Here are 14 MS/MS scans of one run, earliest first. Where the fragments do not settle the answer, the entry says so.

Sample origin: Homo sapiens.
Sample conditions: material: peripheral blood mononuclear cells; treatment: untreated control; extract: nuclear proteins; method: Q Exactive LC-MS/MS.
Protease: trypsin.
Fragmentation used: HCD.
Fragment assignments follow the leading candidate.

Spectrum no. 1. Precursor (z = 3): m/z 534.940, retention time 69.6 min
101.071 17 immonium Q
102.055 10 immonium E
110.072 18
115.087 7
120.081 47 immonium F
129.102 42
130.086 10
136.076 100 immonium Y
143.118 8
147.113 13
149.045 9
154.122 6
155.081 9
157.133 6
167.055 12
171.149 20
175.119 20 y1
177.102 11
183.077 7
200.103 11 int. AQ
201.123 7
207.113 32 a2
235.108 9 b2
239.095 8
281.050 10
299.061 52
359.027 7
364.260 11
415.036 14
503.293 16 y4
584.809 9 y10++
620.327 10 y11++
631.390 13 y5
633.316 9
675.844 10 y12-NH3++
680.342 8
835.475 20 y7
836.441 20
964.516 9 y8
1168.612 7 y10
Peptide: YAQAGFEGFKTLNR via the M+1 peak 90%

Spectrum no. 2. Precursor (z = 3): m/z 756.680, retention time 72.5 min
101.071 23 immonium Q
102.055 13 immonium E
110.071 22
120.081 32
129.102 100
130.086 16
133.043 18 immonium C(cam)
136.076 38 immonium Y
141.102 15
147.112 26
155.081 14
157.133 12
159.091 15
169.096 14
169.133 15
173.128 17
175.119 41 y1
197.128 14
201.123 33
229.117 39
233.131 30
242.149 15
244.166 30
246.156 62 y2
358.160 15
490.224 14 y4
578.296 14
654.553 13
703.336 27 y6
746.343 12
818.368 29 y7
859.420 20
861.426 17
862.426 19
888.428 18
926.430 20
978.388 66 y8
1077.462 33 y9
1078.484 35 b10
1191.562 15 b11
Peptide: KALQYAC[Carbamidomethyl]GN[Deamidated]ALVC[Carbamidomethyl]DNVEDAR 55%; KALQ[Deamidated]YAC[Carbamidomethyl]GNALVC[Carbamidomethyl]DNVEDAR 35%
The fragments leave the site open.

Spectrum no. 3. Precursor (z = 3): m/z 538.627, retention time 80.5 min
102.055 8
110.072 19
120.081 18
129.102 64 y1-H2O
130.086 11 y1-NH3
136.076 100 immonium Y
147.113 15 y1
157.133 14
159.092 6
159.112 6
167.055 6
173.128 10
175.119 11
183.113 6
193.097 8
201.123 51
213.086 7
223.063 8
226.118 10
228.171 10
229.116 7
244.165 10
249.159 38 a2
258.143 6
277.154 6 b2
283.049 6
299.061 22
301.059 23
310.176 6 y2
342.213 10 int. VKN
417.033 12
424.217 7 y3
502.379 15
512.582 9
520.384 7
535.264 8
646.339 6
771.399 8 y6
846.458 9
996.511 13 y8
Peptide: YIVKNPQAYLNYK 99%

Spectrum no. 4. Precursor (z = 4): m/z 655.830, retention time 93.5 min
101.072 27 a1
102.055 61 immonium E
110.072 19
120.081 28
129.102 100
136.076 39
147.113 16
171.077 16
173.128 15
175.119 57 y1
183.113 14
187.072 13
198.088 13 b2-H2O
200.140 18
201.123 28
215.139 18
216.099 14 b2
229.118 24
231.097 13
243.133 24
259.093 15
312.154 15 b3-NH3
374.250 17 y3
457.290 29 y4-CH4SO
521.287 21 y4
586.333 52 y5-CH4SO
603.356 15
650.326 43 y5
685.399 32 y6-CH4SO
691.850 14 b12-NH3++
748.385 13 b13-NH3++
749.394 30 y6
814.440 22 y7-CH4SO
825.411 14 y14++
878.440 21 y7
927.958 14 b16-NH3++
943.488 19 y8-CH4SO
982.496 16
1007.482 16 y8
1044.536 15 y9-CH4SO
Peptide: QSLEEQKKLEGELTEEVEM[Oxidation]AKR 90%

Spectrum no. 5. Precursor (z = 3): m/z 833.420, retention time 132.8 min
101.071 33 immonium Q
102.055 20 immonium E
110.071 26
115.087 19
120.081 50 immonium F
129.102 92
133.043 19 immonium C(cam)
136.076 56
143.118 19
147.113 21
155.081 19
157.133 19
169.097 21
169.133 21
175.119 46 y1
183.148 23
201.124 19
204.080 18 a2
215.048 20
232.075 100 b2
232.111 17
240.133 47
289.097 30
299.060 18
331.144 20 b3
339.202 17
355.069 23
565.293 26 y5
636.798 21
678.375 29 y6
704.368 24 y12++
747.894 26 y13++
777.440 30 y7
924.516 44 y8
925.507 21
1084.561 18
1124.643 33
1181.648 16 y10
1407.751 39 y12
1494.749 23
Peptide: AC[Carbamidomethyl]VC[Carbamidomethyl]QTLGISPEEKFVITTTSR via the M+1 peak 90%

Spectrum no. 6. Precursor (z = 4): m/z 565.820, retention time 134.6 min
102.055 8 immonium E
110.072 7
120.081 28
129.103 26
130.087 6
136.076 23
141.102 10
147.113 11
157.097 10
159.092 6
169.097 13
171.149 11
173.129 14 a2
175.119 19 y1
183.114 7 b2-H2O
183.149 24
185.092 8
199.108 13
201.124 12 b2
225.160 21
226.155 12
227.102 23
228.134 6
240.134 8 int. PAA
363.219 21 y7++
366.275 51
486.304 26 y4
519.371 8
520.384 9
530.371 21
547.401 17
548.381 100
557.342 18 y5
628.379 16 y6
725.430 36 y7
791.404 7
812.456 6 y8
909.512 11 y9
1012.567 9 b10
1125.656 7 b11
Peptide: LSAEAEKVLALPEPSPAAPTLR 90%

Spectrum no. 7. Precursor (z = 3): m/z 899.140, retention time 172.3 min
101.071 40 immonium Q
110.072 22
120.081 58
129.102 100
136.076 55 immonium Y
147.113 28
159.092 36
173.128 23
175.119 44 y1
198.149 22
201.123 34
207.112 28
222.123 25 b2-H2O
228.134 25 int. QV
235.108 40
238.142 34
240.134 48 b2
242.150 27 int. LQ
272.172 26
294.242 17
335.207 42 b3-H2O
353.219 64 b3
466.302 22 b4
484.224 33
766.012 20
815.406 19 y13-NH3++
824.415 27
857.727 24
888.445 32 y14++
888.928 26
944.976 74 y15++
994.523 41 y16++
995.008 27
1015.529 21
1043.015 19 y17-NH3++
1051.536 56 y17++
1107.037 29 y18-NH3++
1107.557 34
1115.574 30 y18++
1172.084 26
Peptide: [Gln->pyro-Glu]-QKLLQNVLEQEQEQVLYSRPNR 90%

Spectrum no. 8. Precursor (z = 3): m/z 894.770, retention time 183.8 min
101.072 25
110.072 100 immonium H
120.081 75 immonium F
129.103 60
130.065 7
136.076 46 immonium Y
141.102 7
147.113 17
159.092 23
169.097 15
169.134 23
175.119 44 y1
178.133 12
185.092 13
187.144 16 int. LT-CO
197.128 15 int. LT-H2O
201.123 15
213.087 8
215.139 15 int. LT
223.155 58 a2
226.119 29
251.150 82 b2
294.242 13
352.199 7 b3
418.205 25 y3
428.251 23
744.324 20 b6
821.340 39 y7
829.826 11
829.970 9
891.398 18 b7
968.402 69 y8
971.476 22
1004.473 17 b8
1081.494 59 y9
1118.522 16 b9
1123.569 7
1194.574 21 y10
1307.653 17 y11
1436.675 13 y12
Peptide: HLTYNDFINKELILFSNSDNER 90%

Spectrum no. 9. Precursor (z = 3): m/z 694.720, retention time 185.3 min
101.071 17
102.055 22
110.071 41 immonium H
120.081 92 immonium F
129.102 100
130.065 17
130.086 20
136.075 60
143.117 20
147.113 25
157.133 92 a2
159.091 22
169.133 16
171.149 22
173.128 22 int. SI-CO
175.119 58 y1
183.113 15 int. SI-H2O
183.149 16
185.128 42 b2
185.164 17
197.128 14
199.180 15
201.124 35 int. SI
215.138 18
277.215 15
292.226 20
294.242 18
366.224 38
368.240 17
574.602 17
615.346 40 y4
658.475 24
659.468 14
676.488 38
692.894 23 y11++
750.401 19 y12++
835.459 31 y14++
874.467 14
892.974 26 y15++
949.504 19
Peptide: AILN[Deamidated]GIDSINKVLDHFRR 90%

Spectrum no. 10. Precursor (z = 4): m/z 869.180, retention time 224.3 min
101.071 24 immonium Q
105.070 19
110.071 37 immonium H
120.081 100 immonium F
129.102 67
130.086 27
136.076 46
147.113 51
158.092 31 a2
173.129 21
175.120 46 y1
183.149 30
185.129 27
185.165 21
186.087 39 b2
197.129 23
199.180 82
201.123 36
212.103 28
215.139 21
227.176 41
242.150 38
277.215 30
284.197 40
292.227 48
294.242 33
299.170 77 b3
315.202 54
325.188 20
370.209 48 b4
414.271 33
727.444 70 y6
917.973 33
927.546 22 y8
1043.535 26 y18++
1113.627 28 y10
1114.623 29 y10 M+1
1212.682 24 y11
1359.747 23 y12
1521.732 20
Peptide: NALAIAANC[Carbamidomethyl]C[Carbamidomethyl]QSITPDEFHFVADSLPLLTQR via the M+1 peak 80%; NALAIAAN[Deamidated]C[Carbamidomethyl]C[Carbamidomethyl]QSITPDEFHFVADSLPLLTQR 5%
Deamidation and a 13C precursor both add about 1 Da.

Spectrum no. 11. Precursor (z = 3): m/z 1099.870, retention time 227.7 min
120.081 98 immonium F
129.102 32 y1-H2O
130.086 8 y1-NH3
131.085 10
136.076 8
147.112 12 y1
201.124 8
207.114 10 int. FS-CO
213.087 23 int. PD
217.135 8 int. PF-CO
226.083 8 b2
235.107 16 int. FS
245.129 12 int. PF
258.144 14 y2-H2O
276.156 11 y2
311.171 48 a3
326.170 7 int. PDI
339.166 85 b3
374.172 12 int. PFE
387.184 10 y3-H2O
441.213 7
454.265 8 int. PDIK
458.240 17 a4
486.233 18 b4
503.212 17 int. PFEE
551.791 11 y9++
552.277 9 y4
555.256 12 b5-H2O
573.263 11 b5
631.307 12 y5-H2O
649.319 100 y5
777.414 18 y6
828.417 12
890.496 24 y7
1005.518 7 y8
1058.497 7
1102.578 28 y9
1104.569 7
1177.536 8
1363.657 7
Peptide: [Gln->pyro-Glu]-QNLFSFDSEVQRLDFSGIEPDIKPFEEK 90%

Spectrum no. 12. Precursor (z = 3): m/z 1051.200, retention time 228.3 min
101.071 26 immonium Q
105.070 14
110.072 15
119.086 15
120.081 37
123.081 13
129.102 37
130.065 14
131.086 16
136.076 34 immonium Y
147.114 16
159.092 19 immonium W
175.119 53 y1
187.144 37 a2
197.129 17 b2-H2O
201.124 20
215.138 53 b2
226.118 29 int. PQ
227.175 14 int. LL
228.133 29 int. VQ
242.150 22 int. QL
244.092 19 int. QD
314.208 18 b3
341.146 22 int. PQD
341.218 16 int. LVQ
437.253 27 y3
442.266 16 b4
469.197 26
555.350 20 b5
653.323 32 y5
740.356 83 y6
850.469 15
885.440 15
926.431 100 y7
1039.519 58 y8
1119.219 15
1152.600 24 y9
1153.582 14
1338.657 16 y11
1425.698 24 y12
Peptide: TLVQLLTC[Carbamidomethyl]SPQDQLQSGELLWSSEYVR via the M+1 peak 90%

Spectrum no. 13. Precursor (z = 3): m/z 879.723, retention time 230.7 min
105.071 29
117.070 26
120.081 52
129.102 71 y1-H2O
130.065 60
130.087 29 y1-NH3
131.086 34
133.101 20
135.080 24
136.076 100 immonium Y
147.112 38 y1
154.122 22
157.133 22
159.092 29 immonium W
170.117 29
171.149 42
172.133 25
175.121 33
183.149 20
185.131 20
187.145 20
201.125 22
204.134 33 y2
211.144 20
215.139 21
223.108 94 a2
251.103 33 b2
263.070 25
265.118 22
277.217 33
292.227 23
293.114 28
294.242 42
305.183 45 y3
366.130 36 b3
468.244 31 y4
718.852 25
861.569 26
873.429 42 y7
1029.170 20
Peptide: SYDYGIDM[Oxidation]WSVGC[Carbamidomethyl]TLYELYTGK 90%

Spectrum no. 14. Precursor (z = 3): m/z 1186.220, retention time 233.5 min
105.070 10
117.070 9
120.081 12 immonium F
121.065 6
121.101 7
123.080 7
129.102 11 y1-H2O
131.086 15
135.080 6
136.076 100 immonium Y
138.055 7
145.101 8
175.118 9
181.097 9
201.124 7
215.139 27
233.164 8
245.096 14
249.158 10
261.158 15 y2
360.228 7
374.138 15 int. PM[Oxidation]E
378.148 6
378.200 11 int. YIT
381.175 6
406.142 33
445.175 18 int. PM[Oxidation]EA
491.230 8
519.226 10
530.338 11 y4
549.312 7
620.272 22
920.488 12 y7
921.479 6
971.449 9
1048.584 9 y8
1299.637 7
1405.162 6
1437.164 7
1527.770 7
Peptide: C[Carbamidomethyl]VYITPM[Oxidation]EALAEQVYMDWYEKFQDRLNK 30%; C[Carbamidomethyl]VYITPMEALAEQVYM[Oxidation]DWYEKFQDRLNK 30%
The fragments leave the site open.